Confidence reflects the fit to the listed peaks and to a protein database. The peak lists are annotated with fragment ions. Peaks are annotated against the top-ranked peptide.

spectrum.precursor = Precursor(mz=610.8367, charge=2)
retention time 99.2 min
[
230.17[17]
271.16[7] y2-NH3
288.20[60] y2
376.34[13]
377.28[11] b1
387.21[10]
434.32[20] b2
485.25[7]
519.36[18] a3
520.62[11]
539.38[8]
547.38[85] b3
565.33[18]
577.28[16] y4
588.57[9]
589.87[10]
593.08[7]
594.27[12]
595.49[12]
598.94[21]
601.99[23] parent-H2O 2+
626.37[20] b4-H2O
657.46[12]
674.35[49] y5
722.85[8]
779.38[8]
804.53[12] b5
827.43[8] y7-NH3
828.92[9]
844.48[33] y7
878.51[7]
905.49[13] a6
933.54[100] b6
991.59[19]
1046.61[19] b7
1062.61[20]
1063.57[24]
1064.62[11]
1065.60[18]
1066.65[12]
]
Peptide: [+229.1629]-FGIPC[+57.0215]ELR (very high)
Modified residues: a TMT 6/10/11-plex tag on the N-terminus and carbamidomethylation on C5 | Chemical formula: C52[13C]4H90N13[15N]O14S | Intensity explained: 62% | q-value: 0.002 | Protein: Bifunctional phosphoribosylaminoimidazole carboxylase/phosphoribosylaminoimidazole succinocarboxamide synthetase (PAICS, P22234) | Organism: Homo sapiens | Neutral mass: 1219.659 Da | Cleavage: one end was not made by the enzyme | Residues the ladder does not order: none

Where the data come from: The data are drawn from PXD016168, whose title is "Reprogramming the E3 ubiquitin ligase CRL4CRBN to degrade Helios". Sample organism: Homo sapiens. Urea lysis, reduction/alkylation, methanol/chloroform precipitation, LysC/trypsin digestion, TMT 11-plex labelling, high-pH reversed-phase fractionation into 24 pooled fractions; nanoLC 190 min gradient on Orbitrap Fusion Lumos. Sample details: run type: fraction series; strain: Jurkat; material: cells; health: T-cell acute lymphoblastic leukemia cell line; time: 4 hours; tmt channels: vehicle (DMSO) x3, ALV1 1 µM, ALV2 1 µM; fraction: 11. The protease here was trypsin. The spectra come from Orbitrap Fusion Lumos, and fragmentation was by CID. The fragment scans are low resolution (about ±0.5 m/z).